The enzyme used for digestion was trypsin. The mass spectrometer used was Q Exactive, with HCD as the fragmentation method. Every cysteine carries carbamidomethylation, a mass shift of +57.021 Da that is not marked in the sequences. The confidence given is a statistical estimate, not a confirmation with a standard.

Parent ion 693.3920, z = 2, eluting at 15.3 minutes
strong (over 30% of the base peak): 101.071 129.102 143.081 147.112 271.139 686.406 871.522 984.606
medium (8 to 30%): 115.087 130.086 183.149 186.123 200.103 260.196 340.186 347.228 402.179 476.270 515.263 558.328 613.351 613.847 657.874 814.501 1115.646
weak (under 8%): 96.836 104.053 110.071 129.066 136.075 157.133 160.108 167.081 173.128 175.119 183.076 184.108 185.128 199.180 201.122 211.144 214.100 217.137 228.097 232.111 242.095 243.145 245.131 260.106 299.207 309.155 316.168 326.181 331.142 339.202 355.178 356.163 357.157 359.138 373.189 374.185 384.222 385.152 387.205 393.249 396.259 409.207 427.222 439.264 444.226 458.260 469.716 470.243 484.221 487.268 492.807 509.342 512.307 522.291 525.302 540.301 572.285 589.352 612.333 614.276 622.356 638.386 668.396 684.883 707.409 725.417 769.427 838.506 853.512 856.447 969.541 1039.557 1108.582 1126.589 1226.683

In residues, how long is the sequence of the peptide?
Residues: 13.

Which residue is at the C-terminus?
Lysine, written K.

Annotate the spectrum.
101.07 = immonium Q | 104.05 = immonium M | 115.09 = a2 | 129.10 = y1-H2O | 130.09 = y1-NH3 | 143.08 = b2 | 147.11 = y1 | 173.13 = internal-SL-CO | 183.15 = internal-PI-CO | 186.12 = internal-GK | 200.10 = internal-AQ | 201.12 = internal-SL | 211.14 = internal-PI | 217.14 = internal-ML-CO | 232.11 = internal-QM-CO | 243.15 = a3 | 245.13 = internal-ML | 260.11 = internal-QM | 260.20 = y2 | 271.14 = b3 | 299.21 = internal-LGK | 331.14 = internal-AQM | 340.19 = internal-PIE | 347.23 = y3 | 373.19 = internal-QML | 374.19 = a4 | 385.15 = b4-NH3 | 396.26 = internal-LGKP | 402.18 = b4 | 444.23 = internal-AQML | 458.26 = y4-H2O | 476.27 = y4 | 487.27 = a5 | 492.81 = y9^2 | 515.26 = b5 | 540.30 = internal-PIESL | 558.33 = y10^2 | 572.29 = b6 | 589.35 = y5 | 613.35 = y11-H2O^2 | 613.85 = y11-NH3^2 | 622.36 = y11^2 | 657.87 = y12^2 | 668.40 = y6-H2O | 684.88 = parent-NH3^2 | 686.41 = y6 | 814.50 = y7 | 853.51 = y8-H2O | 871.52 = y8 | 984.61 = y9 | 1039.56 = b10 | 1108.58 = b11-H2O | 1115.65 = y10 | 1126.59 = b11 | 1226.68 = y11-NH3

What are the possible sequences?
AAQMLGKPIESLK, probability 99%

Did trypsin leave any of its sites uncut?
None were missed.